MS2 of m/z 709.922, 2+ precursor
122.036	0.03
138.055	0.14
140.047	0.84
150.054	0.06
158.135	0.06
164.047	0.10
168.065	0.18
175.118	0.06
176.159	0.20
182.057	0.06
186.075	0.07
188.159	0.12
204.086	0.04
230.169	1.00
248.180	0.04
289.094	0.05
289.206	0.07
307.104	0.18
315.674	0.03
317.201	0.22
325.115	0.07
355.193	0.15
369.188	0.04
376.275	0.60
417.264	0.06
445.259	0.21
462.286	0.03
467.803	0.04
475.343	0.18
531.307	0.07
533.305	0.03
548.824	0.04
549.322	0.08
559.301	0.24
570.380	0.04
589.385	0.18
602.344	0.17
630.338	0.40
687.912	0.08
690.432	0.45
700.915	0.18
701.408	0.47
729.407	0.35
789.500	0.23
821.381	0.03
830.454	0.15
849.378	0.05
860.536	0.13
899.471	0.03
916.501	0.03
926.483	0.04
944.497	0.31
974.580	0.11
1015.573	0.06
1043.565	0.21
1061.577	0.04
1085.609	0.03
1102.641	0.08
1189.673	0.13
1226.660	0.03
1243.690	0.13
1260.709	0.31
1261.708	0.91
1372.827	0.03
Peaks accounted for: 376.28 [y1+ +K[+229.1629]], 475.34 [y2+ +V], 589.39 [y3+ +N], 690.43 [y4+ +T], 789.50 [y5+ +V], 860.54 [y6+ +A], 974.58 [y7+ +N], 1102.64 [y8+ +Q], 317.20 [b1+ +[+229.1629]-S], 445.26 [b2+ +Q], 559.30 [b3+ +N], 630.34 [b4+ +A], 729.41 [b5+ +V], 830.45 [b6+ +T], 944.50 [b7+ +N], 1043.57 [b8+ +V], 1085.61 [y8-NH3+], 926.48 [b7-H2O+], 289.21 [a1+], 417.26 [a2+], 531.31 [a3+], 602.34 [a4+], 916.50 [a7+], 1015.57 [a8+], 700.92 [precursor-H2O++], 701.41 [precursor-NH3++], 230.17 [tag ion]
Best match: [+229.1629]-SQNAVTNVK[+229.1629]
Chance of being right: 99%
Close rivals: none found
Calculated monoisotopic mass: 1417.8295 Da | Matched intensity: 58% | Cleavages seen: 8 of 8 | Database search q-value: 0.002 | Protein match: Tetratricopeptide repeat protein 19, mitochondrial (NEMVEDRAFT_v1g240214, A7RRN8) | Protein positions: 66-74 | Species: Nematostella vectensis | Precursor neutral mass: 1417.829 Da | Specificity: one end was not made by the enzyme | Residues the ladder does not order: none

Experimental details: The sample originates from Nematostella vectensis. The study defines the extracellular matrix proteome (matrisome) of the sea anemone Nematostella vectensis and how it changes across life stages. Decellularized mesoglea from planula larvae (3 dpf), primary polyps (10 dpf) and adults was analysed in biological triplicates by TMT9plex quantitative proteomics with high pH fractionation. Recorded for this sample: material: decellularized mesoglea (extracellular matrix). The digest was prepared with trypsin. These spectra were measured on Q Exactive.